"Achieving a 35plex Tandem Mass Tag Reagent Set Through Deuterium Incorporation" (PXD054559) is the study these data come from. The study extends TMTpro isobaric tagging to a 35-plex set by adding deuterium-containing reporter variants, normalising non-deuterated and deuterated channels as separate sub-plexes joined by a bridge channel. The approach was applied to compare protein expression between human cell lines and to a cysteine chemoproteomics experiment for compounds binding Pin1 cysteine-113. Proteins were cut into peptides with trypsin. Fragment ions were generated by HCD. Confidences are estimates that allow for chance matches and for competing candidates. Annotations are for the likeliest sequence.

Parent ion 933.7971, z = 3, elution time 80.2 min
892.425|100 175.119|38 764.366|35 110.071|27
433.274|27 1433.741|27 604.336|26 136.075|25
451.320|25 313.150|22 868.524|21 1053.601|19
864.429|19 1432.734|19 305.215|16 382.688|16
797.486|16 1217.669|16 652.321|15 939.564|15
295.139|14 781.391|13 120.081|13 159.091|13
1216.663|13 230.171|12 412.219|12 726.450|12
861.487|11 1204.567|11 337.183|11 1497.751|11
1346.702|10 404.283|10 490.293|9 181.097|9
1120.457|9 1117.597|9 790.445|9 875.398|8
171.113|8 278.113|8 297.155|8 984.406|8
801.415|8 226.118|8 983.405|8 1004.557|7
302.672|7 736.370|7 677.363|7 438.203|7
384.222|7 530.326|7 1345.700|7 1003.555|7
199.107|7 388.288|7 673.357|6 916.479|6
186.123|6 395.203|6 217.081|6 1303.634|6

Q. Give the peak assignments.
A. y1 175.119, y4 530.326, y5 677.363, y6 790.445, y7 861.487, y9 1003.555, y10 1117.597, b1 433.274, b2 490.293, b3 604.336, b4 764.366, b5 892.425, b8 1204.567, b9 1303.634, y6-CH4SO 726.450, y7-CH4SO 797.486, y8-CH4SO 868.524, y9-CH4SO 939.564, y10-CH4SO 1053.601, y11-CH4SO 1216.663, y12-CH4SO 1345.700, y13-CH4SO 1432.734, b5-NH3 875.398, a4 736.370, a5 864.429, PTN-H2O internal 295.139, PTN internal 313.150, PTNV internal 412.219, Imm-Y 136.075, tag ion 305.215, y9 isotope 1004.557, y11-CH4SO isotope 1217.669, y12-CH4SO isotope 1346.702, y13-CH4SO isotope 1433.741

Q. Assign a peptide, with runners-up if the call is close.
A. (tmtpro)-QGNC(cam)QPTNVSEYNAAALM(ox)ELLR, secure

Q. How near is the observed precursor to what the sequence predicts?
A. Calculated m/z: 933.7957; error: +1.5 ppm.

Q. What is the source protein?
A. Angiomotin (AMOT, Q4VCS5), residues 644 to 665.

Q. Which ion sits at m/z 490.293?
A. The signal at m/z 490.293 is annotated b2: the first 2 residues (QG), charge 1+.